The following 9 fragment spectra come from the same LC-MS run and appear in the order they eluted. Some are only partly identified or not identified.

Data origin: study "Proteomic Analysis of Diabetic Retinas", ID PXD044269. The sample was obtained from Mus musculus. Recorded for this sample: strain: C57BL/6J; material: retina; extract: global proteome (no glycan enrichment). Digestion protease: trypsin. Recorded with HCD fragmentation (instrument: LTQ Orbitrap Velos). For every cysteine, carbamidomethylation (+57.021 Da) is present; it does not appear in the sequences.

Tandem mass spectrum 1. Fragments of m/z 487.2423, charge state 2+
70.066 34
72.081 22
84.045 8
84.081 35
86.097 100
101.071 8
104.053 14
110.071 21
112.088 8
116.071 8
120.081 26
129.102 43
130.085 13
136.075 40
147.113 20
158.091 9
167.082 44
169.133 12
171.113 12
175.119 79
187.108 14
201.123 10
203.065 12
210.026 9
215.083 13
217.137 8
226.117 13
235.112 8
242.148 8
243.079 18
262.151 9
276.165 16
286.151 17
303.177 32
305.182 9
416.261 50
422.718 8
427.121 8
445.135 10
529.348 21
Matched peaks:
  175.119 y1
  303.177 y2
  416.261 y3
  529.348 y4
  243.079 b2
  445.135 b4
  158.091 y1-NH3
  286.151 y2-NH3
  422.718 y7-H2O 2+
  84.045 a1
  215.083 a2
  203.065 int(SD)
  242.148 int(IQ)
  86.097 L/I immonium
  101.071 Q immonium
  104.053 M immonium
  112.088 R-NH3 immonium
Matches:
1. (-18.01)-EMSDIIQR | favoured

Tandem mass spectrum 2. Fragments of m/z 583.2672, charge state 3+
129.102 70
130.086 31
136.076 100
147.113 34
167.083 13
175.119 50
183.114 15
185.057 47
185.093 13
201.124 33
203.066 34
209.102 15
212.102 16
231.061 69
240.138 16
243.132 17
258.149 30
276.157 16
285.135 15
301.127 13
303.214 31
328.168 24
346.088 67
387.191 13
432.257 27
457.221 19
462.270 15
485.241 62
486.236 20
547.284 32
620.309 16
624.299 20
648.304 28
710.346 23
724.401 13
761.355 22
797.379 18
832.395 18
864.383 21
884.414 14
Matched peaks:
  175.119 y1
  303.214 y2
  432.257 y3
  547.284 y4
  710.346 y5
  797.379 y6
  884.414 y7
  485.241 b4
  648.304 b5
  864.383 b7
  620.309 a5
  136.076 Y immonium
Matches:
1. M(+15.99)LLE(-18.01)YTDSSYDEKR | uncertain
2. M(+15.99)LLEYTD(-18.01)SSYDEKR | outside chance
3. M(+15.99)LLEYT(-18.01)DSSYDEKR | outside chance
Same sequence; the site is what is uncertain.

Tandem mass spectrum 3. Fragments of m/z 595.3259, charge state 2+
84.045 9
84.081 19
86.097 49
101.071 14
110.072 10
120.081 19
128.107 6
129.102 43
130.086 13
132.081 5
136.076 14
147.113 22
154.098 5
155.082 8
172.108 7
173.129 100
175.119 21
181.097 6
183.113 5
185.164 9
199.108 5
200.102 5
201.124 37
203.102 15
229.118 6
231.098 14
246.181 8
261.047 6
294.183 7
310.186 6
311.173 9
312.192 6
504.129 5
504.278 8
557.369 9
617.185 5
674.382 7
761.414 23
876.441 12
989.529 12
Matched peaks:
  175.119 y1
  504.278 y4
  674.382 y6
  761.414 y7
  876.441 y8
  989.529 y9
  201.124 b2
  183.113 b2-H2O
  173.129 a2
  203.102 int(SE(+14.02)-CO)
  229.118 int(LD)
  231.098 int(SE(+14.02))
  86.097 L/I immonium
Matches:
1. TVLDSGISE(+14.02)VR | probable
Precursor mass error: +1.9 ppm; Share of listed intensity explained: 53%; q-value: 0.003

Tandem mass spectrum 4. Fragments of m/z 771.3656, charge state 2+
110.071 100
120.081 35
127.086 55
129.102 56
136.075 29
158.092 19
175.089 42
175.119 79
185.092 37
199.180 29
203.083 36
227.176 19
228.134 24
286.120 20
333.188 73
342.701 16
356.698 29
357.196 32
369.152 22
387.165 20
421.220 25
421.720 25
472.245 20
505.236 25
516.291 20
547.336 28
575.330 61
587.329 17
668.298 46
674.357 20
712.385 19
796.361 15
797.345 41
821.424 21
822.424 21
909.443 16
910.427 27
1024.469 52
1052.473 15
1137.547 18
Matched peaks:
  175.119 y1
  333.188 y3
  505.236 y5
  668.298 y6
  797.345 y7
  910.427 y8
  1024.469 y9
  1137.547 y10
  203.083 b2
  158.092 y1-NH3
  286.120 b3-H2O
  387.165 b4-H2O
  175.089 a2
  228.134 int(LN)
  136.075 Y immonium
Matches:
1. AMTTLNIQ(+0.98)YGDSAR | favoured
2. AMTTLN(+0.98)IQYGDSAR | outside chance
Same sequence; the site is what is uncertain.

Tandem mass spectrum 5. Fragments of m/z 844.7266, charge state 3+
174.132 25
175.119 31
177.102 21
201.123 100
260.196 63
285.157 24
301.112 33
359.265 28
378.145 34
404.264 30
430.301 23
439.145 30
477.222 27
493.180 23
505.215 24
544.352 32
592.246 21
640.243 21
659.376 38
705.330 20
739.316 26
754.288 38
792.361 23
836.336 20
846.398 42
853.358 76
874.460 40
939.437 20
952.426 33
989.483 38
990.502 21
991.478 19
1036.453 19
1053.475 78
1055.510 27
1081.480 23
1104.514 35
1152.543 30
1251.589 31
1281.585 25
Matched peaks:
  260.196 y2
  359.265 y3
  430.301 y4
  544.352 y5
  659.376 y6
  874.460 y8
  989.483 y9
  1104.514 y10
  1251.589 y11
  201.123 b2
  705.330 b7
  792.361 b8
  939.437 b9
  1053.475 b10
  1152.543 b11
  1281.585 b12
  1036.453 b10-NH3
  285.157 int(NAV)
  301.112 int(DNA)
Matches:
1. SIVN(-17.03)NGHSFNVEFDDSQDNAVLK | outside chance
2. SIVNN(-17.03)GHSFNVEFDDSQDNAVLK | outside chance
Same sequence; the site is what is uncertain.

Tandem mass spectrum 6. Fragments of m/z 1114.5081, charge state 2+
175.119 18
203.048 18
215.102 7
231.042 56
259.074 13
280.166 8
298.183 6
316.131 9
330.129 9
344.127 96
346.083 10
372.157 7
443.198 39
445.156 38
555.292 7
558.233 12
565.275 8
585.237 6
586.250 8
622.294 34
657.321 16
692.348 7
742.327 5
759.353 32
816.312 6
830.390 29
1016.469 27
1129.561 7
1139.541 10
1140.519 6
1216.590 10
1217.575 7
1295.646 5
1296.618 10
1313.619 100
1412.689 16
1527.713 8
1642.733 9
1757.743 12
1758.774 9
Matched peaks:
  175.119 y1
  565.275 y4
  622.294 y5
  759.353 y6
  830.390 y7
  1016.469 y8
  1129.561 y9
  1216.590 y10
  1313.619 y11
  657.321 y11 2+
  1412.689 y12
  1527.713 y13
  1642.733 y14
  259.074 b2
  372.157 b3
  586.250 b5
  816.312 b7
  742.327 y6-NH3
  1295.646 y11-H2O
  1296.618 y11-NH3
  215.102 int(VD)
  330.129 int(VDD)
  445.156 int(VDDD)
  555.292 int(PSLWA)
  692.348 int(PSLWAH)
Matches:
1. M(+15.99)E(-18.01)IVDDDVPSLWAHGFQDR | probable
Precursor mass error: +0.6 ppm; Share of listed intensity explained: 59%; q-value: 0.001

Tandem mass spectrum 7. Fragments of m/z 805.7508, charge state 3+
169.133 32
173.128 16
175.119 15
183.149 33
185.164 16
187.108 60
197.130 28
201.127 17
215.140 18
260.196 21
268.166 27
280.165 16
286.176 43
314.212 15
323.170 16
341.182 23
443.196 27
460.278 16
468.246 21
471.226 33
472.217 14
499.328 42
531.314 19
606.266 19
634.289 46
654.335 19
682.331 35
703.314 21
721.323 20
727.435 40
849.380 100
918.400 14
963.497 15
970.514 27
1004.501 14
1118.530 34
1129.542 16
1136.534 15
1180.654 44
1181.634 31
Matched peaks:
  499.328 y5
  970.514 y9
  1180.654 y11
  471.226 b4
  634.289 b5
  721.323 b6
  849.380 b7
  1136.534 b10
  201.127 y2-NH3
  314.212 y3-NH3
  197.130 b2-CH4SO
  703.314 b6-H2O
  1118.530 b10-H2O
  268.166 int(PIG)
  682.331 int(PIGYNH)
Matches:
1. M(+15.99)LD(-18.01)LYSQISSVPIGYNHPALAK | outside chance

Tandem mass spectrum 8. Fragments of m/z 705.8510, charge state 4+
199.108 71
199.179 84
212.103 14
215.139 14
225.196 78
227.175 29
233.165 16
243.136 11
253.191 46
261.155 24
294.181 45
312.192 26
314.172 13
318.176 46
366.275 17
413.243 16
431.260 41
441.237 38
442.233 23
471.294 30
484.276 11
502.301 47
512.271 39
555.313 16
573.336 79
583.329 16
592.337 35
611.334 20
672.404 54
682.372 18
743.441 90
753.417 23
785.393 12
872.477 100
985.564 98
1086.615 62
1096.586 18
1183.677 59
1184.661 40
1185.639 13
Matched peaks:
  471.294 y4
  785.393 y7
  253.191 b2
  366.275 b3
  753.417 b6-NH3
  225.196 a2
Matches:
1. (+26.02)-IIIFEQENFQGHSHELSGPCPNLK | outside chance

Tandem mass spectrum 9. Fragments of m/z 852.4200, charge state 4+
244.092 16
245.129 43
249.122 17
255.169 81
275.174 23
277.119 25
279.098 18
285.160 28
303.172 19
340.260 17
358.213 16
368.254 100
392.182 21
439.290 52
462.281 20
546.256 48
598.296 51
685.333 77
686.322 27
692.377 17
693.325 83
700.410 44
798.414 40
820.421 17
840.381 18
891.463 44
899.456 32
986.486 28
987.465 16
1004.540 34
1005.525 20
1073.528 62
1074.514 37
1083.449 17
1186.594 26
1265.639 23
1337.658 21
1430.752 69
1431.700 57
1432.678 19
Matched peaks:
  598.296 y4
  685.333 y5
  798.414 y6
  899.456 y7
  986.486 y8
  1073.528 y9
  1186.594 y10
  1430.752 y12
  303.172 b2
  546.256 b4
  693.325 b5
  840.381 b6
  285.160 b2-H2O
  275.174 a2
  244.092 int(DQ)
  245.129 int(PF)
  249.122 int(FE-CO)
  277.119 int(FE)
  279.098 int(YD)
  358.213 int(LPF)
  392.182 int(YDL)
Matches:
1. (+42.01)-LFDQFFGEGLFEYDLLPFLSSTISPYYR | uncertain